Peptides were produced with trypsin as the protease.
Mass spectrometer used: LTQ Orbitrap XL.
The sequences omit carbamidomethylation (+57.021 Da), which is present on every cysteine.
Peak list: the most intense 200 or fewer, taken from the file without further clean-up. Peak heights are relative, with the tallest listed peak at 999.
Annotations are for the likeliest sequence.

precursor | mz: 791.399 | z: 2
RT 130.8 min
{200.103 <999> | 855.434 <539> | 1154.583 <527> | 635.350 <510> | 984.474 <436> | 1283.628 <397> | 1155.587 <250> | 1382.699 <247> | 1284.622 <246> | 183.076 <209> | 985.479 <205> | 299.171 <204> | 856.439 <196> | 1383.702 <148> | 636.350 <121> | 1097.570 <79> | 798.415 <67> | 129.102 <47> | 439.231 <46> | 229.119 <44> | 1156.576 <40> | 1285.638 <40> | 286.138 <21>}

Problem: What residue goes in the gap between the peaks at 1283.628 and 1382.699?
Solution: The interval measures 99.071 and matches valine (V), residue mass 99.068.

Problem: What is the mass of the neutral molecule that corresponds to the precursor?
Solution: The neutral mass is 1580.783 Da, from (m/z − 1.00728) × 2.

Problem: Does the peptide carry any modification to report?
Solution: No modifications to list.

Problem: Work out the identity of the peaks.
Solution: {"439.23": "y3", "635.35": "y5", "798.42": "y6", "855.43": "y7", "984.47": "y8", "1097.57": "y9", "1154.58": "y10", "1283.63": "y11", "1382.70": "y12", "200.10": "b2", "299.17": "b3", "183.08": "b2-NH3", "229.12": "int(VE)", "286.14": "int(VEG)", "636.35": "y5 13C", "856.44": "y7 13C", "985.48": "y8 13C", "1155.59": "y10 13C", "1284.62": "y11 13C", "1383.70": "y12 13C"}

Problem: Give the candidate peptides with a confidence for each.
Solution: AQVEGLEGYPVYTR
Estimated probability: 0.99
Lower-ranked matches: none close

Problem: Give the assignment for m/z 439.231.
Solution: The peak at m/z 439.231 comes from y3, that is, the last 3 residues (YTR), charge 1+.